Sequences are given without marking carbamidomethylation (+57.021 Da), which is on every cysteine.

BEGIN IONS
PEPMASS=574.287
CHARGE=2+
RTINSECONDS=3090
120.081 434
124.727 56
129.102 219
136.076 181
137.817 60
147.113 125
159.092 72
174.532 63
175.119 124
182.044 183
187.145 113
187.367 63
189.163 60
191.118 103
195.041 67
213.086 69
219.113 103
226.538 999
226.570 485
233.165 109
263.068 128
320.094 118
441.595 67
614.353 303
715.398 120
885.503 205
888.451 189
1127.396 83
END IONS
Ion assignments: 129.102 (y1-H2O), 147.113 (y1), 263.068 (b2), 320.094 (b3), 614.353 (y5), 715.398 (y6), 885.503 (y8)
Peptide call: DM[Oxidation]GLTPEQLK (0.99)
PTMs: oxidation on M2
Chemical formula: C48H82N12O18S
Calculated monoisotopic mass: 1146.5591 Da
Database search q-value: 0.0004
Source protein: fumarate reductase (NADH) (FOMPIDRAFT_1025451, S8FCR1)
Protein positions: 342-351
Measured neutral mass: 1146.559 Da
Stretches of unproven order: D1-M2, P6-L9

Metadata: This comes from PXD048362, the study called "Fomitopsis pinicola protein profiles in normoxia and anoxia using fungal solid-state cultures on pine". Biological source: Fomitopsis pinicola. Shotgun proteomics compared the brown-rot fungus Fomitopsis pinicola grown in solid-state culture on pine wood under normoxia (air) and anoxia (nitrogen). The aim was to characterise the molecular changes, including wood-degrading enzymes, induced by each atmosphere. The protein sample was treated with trypsin for digestion. Acquired on Orbitrap Exploris 480.